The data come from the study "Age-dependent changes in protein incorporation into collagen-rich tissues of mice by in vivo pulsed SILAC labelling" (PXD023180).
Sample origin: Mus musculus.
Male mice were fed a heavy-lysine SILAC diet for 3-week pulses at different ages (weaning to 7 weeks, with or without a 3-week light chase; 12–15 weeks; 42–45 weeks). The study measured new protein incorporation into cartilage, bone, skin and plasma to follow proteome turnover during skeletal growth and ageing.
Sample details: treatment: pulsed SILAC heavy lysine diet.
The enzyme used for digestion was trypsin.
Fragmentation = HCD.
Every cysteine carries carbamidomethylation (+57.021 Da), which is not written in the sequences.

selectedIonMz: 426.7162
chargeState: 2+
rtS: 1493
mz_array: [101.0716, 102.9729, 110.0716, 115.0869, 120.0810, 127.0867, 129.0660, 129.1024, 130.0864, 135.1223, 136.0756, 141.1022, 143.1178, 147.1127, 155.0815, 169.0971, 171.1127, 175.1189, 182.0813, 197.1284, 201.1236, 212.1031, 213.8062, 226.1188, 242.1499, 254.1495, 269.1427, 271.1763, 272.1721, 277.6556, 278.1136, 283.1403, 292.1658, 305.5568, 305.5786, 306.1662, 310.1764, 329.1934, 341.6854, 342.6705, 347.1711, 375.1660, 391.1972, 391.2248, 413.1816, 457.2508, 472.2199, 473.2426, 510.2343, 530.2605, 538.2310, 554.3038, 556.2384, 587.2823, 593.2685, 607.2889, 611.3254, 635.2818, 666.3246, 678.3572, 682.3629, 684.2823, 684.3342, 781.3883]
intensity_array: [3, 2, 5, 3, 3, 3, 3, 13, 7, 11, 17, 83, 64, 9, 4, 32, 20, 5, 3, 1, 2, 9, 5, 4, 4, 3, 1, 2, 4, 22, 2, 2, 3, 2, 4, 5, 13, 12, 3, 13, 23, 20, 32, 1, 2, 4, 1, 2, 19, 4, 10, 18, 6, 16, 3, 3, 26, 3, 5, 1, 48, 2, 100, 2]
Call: APPGGYYK
Assignment confidence: 0.99
Close rivals: none found
Precursor error: +0.1 ppm
Matched intensity: 53%
Backbone bonds with an ion: 7 of 7
Order not shown by the fragments: none
Matched peaks: 147.1127 y1, 310.1764 y2, 473.2426 y3, 530.2605 y4, 587.2823 y5, 684.3342 y6, 342.6705 y6(2+), 781.3883 y7, 391.1972 y7(2+), 169.0971 b2, 129.1024 y1-H2O, 130.0864 y1-NH3, 292.1658 y2-H2O, 141.1022 a2, 127.0867 int PG-CO, 155.0815 int PG, 212.1031 int PGG, 278.1136 int GGY, 375.1660 int PGGY, 472.2199 int PPGGY, 538.2310 int PGGYY, 635.2818 int PPGGYY, 136.0756 immonium Y
Apparently also in the isolation window: GIAGPQGPR, 2+, precursor 426.74. Ions: 171.1127 b2, 175.1189 y1, 242.1499 b3, 272.1721 y2, 329.1934 y3, 457.2508 y4, 554.3038 y5, 611.3254 y6, 678.3572 b8, 682.3629 y7